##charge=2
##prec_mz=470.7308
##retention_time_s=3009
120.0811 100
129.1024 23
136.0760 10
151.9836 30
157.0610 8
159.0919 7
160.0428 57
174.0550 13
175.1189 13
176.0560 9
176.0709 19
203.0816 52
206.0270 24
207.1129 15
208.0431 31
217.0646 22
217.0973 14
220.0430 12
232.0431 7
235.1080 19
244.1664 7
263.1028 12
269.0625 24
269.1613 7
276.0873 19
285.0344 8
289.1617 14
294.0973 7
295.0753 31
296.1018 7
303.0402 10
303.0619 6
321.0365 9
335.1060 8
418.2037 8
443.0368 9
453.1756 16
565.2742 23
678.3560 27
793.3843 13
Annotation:
m/z 120.08: imm F
m/z 175.12: y1
m/z 235.11: a2
m/z 263.10: b2
m/z 289.16: y2
m/z 418.20: y3
m/z 565.27: y4
m/z 678.36: y5
m/z 793.38: y6
Putative peptide: FDLFENR 99%
Chemical formula: C43H61N11O13 | Monoisotopic mass: 939.4450 Da | Mass error: +2.1 ppm | Explained intensity: 31% | Bonds covered: 6 of 6 | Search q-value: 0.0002 | Protein match: Heat shock protein HSP 90-alpha (HSP90AA1, P07900) | Position in protein: 349-355 | Organism: Homo sapiens | Precursor neutral mass: 939.447 Da | Peptide ends: one end was not made by the enzyme | Order taken from the database: none

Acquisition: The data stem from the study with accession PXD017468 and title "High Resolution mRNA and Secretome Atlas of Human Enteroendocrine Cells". Origin (species): Homo sapiens. Conditioned medium collected 24 h after 10 µM forskolin stimulation; 10 kDa filtrate peptides desalted by C18 and SCX STAGE tips; nano-LC on Poroshell C18 (95 min gradient), Orbitrap HF-X, data-dependent top-15 HCD. Proteins were digested with trypsin. The fragments were produced by HCD.